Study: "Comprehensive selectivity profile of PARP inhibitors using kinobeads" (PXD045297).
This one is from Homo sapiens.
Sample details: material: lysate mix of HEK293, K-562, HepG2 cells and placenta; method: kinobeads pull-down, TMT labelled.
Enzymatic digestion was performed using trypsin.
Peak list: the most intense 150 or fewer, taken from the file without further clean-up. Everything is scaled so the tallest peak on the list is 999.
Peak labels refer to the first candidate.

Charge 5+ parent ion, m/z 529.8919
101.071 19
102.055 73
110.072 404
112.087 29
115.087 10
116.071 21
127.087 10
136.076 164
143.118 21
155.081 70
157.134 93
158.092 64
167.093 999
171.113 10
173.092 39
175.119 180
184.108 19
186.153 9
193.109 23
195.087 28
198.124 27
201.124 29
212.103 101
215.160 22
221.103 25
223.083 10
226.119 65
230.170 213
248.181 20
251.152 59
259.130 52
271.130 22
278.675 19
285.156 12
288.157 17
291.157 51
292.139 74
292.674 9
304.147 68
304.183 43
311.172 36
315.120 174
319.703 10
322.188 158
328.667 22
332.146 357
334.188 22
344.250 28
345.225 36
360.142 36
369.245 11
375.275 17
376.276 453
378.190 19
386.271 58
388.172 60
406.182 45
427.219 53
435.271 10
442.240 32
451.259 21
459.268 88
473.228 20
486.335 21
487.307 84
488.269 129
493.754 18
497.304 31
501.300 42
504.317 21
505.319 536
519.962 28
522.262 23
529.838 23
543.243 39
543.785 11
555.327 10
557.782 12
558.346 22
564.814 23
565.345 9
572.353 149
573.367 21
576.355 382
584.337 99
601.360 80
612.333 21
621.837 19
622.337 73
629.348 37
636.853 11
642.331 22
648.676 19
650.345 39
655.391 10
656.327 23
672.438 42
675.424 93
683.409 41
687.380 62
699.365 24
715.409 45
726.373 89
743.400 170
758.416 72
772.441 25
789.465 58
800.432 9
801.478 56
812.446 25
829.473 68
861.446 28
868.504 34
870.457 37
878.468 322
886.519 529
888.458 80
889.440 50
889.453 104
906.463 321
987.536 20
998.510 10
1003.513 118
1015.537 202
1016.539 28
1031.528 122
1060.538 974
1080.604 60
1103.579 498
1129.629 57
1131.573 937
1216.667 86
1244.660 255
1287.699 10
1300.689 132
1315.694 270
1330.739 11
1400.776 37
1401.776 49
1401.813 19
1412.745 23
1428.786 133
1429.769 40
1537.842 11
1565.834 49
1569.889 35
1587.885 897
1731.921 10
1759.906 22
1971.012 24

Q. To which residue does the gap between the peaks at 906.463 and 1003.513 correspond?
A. They sit 97.050 apart, and that matches proline (P) (residue mass 97.053).

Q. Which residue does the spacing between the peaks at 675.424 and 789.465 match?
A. Observed 114.041, residue mass 114.043, matched to asparagine (N).

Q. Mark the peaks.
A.
- Imm-Q, 101.071
- Imm-E, 102.055
- Imm-H, 110.072
- Imm-R-NH3, 112.087
- PG-CO internal, 127.087
- Imm-Y, 136.076
- VA-CO internal, 143.118
- PG internal, 155.081
- VA internal, 171.113
- PN-CO internal, 184.108
- PN internal, 212.103
- PGA internal, 226.119
- intact tag, 230.170
- b2++, 251.152
- NVA internal, 285.156
- H[Carbamidomethyl]P internal, 292.139
- PNV internal, 311.172
- AIH internal, 322.188
- HH[Carbamidomethyl] internal, 332.146
- y1+, 376.276
- b1+, 386.271
- H[Carbamidomethyl]PN internal, 406.182
- IAIH internal, 435.271
- y2-H2O+, 487.307
- b2+, 501.300
- y2+, 505.319
- b7-NH3++, 522.262
- HH[Carbamidomethyl]PN internal, 543.243
- b8-NH3++, 557.782
- y3-H2O+, 558.346
- y3+, 576.355
- a3+, 601.360
- b3-NH3+, 612.333
- y4+, 675.424
- a4+, 715.409
- b4-NH3+, 726.373
- b4+, 743.400
- y5-NH3+, 772.441
- y5+, 789.465
- y6-H2O+, 868.504
- a5+, 878.468
- y6+, 886.519
- b5-H2O+, 888.458
- b5-NH3+, 889.440
- b5+, 906.463
- b6+, 1003.513
- b7+, 1060.538
- y7+, 1080.604
- a8+, 1103.579
- b8+, 1131.573
- a9+, 1216.667
- b9+, 1244.660
- a10+, 1287.699
- b10+, 1315.694
- y9+, 1330.739
- a11+, 1400.776
- y10+, 1401.776
- b11+, 1428.786
- a12+, 1537.842
- b12+, 1565.834
- a13+, 1731.921
- b13+, 1759.906
- b15+, 1971.012

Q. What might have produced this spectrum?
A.
- [TMT6plex]-RDQNYPGAIAIHH[Carbamidomethyl]PNVAEK[TMT6plex]	strong, 90%